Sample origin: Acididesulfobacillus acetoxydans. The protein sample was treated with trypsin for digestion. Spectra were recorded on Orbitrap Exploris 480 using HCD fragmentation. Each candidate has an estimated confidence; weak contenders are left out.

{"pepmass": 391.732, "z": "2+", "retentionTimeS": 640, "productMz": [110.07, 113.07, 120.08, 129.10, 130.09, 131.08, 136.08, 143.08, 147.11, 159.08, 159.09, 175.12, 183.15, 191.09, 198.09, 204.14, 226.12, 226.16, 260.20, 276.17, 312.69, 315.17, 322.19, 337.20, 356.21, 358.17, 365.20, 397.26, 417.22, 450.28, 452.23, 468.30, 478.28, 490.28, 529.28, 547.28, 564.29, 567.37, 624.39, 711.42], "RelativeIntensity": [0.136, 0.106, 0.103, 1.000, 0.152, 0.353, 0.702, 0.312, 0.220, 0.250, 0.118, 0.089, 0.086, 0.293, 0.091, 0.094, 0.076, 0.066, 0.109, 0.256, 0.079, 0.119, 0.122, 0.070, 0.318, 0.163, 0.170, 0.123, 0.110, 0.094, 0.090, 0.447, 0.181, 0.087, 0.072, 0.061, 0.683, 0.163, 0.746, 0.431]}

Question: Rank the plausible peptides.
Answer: ASGVAHIK (0.99)

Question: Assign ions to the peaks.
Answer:
- imm H, 110.07
- y1-H2O, 129.10
- y1-NH3, 130.09
- a2, 131.08
- y1, 147.11
- b2, 159.08
- b3-H2O, 198.09
- y2, 260.20
- y6++, 312.69
- b4, 315.17
- AHI internal, 322.19
- y7++, 356.21
- GVAH internal, 365.20
- y3, 397.26
- y4-H2O, 450.28
- y4, 468.30
- y5, 567.37
- y6, 624.39
- y7, 711.42